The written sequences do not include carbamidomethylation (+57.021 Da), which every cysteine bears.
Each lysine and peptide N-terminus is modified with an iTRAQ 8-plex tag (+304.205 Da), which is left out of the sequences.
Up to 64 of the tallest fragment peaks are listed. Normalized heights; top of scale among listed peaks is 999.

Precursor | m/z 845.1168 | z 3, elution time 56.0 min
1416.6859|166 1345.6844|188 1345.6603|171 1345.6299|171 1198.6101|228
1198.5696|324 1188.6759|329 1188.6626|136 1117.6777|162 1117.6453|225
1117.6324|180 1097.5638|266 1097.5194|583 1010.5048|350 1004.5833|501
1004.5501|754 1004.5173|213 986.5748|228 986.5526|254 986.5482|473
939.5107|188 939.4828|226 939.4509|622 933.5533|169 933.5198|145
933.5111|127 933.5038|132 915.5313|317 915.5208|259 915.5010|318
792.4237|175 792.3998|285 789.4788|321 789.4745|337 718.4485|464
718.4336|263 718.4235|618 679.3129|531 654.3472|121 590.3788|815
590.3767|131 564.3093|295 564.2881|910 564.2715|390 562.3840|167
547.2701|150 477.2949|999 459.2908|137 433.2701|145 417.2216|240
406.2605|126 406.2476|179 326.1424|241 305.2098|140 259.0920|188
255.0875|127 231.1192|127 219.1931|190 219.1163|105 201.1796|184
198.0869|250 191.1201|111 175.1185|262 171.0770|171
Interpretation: TAIQAGSALAFTSAFIDFGGQR
P(correct): 99%
PTMs: only the fixed ones | Formula: C107[13C]7H177N30[15N]O34 | Precursor error: +0.2 ppm | Explained intensity: 49% | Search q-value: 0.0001 | Protein match: Uncharacterized protein (Ahy_A06g026658, A0A444YHD0) | Precursor neutral mass: 2532.329 Da | Residues the ladder does not order: G6-S7, G19-Q21
Fragment annotation:
1416.6859|166[y(13)] 1345.6844|188[n/a] 1345.6603|171[y(12)] 1345.6299|171[n/a] 1198.6101|228[n/a]
1198.5696|324[y(11)] 1188.6759|329[b(10)] 1188.6626|136[n/a] 1117.6777|162[n/a] 1117.6453|225[b(9)]
1117.6324|180[n/a] 1097.5638|266[n/a] 1097.5194|583[y(10)] 1010.5048|350[y(9)] 1004.5833|501[b(8)]
1004.5501|754[n/a] 1004.5173|213[n/a] 986.5748|228[n/a] 986.5526|254[b(8)-H2O] 986.5482|473[n/a]
939.5107|188[n/a] 939.4828|226[y(8)] 939.4509|622[n/a] 933.5533|169[n/a] 933.5198|145[b(7)]
933.5111|127[n/a] 933.5038|132[n/a] 915.5313|317[n/a] 915.5208|259[b(7)-H2O] 915.5010|318[n/a]
792.4237|175[n/a] 792.3998|285[y(7)] 789.4788|321[b(5)] 789.4745|337[n/a] 718.4485|464[n/a]
718.4336|263[b(4)] 718.4235|618[n/a] 679.3129|531[y(6)] 654.3472|121[n/a] 590.3788|815[b(3)]
590.3767|131[n/a] 564.3093|295[n/a] 564.2881|910[y(5)] 564.2715|390[n/a] 562.3840|167[a(3)]
547.2701|150[y(5)-NH3] 477.2949|999[b(2)] 459.2908|137[b(2)-H2O] 433.2701|145[n/a] 417.2216|240[y(4)]
406.2605|126[b(1)] 406.2476|179[n/a] 326.1424|241[n/a] 305.2098|140[whole tag] 259.0920|188[n/a]
255.0875|127[n/a] 231.1192|127[n/a] 219.1931|190[n/a] 219.1163|105[n/a] 201.1796|184[n/a]
198.0869|250[n/a] 191.1201|111[n/a] 175.1185|262[y(1)] 171.0770|171[n/a]

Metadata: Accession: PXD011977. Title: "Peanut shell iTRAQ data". This one is from Arachis hypogaea. Sample details: run type: fraction series; material: shell; extract: high-pH reversed-phase peptide fraction; itraq channels: mixed treatment conditions. The digestion used trypsin. Mass spectrometer used: TripleTOF 5600.